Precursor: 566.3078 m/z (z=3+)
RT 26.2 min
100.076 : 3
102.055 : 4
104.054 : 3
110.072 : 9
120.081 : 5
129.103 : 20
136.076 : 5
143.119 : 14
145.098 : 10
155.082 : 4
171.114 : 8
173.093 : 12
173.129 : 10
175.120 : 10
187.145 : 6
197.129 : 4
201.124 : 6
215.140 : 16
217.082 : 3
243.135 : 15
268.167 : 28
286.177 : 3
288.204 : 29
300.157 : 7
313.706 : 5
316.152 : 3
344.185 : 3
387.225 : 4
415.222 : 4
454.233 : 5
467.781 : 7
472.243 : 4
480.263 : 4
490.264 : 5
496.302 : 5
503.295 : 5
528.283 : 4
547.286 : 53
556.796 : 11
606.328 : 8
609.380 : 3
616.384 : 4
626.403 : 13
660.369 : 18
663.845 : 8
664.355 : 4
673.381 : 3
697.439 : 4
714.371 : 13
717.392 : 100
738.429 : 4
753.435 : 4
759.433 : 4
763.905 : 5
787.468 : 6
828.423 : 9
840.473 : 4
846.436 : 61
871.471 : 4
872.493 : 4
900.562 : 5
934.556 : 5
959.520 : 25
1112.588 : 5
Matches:
1. GIVTDVGSGASHLASVAR (99%)
PTMs: none
Molecular formula: C71H121N23O25
Precursor error: +6.6 ppm
Share of listed intensity explained: 17%
Cleavages seen: 11 of 17
Protein match: Phosphoenolpyruvate synthase (DVU_2739, Q727W5)
Location: 389-406
Precursor neutral mass: 1695.902 Da
Order not fixed by the main ion series: G1-I2, S8-A10, A14-A17
Identified fragments: 110.072: immonium H | 143.119: a2 | 171.114: b2 | 175.120: y1 | 503.295: y5 | 528.283: y11++ | 556.796: y12++ | 606.328: y13++ | 616.384: y6 | 663.845: y14++ | 714.371: y15++ | 753.435: y7 | 763.905: y16++ | 840.473: y8 | 1112.588: y12
Probable co-eluting peptide: ATLEGLGSDLR, charge 2, m/z 566.31; its peaks: 173.093: b2 | 286.177: b3 | 288.204: y2 | 415.222: b4 | 472.243: b5 | 490.264: y4 | 547.286: y5 | 660.369: y6 | 717.392: y7 | 846.436: y8 | 959.520: y9

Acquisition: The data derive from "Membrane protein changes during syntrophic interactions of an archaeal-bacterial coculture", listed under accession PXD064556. The study's record names Nitratidesulfovibrio vulgaris str. Hildenborough and Methanococcus maripaludis S2. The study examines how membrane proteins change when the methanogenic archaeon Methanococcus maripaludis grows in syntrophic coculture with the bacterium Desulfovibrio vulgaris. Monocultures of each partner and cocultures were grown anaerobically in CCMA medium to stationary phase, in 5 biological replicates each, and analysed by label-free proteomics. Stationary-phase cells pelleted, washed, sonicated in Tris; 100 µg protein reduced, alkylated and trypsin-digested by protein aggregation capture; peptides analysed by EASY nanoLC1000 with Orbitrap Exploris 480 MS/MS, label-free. The sample: material: whole cells; medium: CCMA medium, anaerobic, 37 °C; time: stationary phase. Digestion was done with trypsin. Which instrument and fragmentation? Orbitrap Exploris 480 and HCD.